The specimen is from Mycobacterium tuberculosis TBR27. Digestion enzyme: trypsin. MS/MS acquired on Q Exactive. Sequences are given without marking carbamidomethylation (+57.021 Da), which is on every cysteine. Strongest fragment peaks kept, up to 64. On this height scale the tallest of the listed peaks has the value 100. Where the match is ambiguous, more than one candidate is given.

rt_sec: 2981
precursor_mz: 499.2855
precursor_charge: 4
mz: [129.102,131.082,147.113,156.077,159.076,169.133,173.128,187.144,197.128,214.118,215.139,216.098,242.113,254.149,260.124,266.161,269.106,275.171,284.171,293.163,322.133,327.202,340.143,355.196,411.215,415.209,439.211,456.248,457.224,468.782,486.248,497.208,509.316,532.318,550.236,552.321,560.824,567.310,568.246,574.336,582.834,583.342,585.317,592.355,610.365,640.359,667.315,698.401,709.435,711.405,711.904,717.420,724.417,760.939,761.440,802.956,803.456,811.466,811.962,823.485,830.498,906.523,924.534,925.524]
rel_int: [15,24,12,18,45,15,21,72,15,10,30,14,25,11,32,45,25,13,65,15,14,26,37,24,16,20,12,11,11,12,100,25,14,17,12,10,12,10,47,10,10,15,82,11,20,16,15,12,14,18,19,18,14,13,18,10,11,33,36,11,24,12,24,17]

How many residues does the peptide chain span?
19 amino acid residues.

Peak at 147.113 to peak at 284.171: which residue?
The gap comes to 137.058. The residue that fits is histidine (H), residue mass 137.059.

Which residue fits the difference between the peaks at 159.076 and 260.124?
For a gap of 101.048, the match is threonine (T), with residue mass 101.048.

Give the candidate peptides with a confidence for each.
TGTLTVGRPVVTNIVAMHK
Posterior probability: 99%

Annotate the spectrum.
147.113: y1
284.171: y2
415.209: y3
486.248: y4
585.317: y5
293.163: y5++
698.401: y6
711.405: y13++
760.939: y14++
811.466: y15++
159.076: b2
260.124: b3
129.102: y1-H2O
266.161: y2-H2O
802.956: y15-NH3++
242.113: b3-H2O
355.196: b4-H2O
456.248: b5-H2O
532.318: b11-H2O++
582.834: b12-H2O++
640.359: b13-NH3++
131.082: a2
169.133: int PV-CO
187.144: int TL-CO
197.128: int PV
215.139: int TL
216.098: int TN
269.106: int MH
327.202: int NIV
340.143: int AMH
439.211: int VAMH
583.342: b12-H2O++ isotope
711.904: y13++ isotope
761.440: y14++ isotope
803.456: y15-NH3++ isotope
811.962: y15++ isotope
Likely also present: HSGTNAVLTLDIAGK, 3+, precursor 499.61. Ions: y3 275.171, b5 497.208, b6 568.246, b7 667.315, y7 717.420, y8 830.498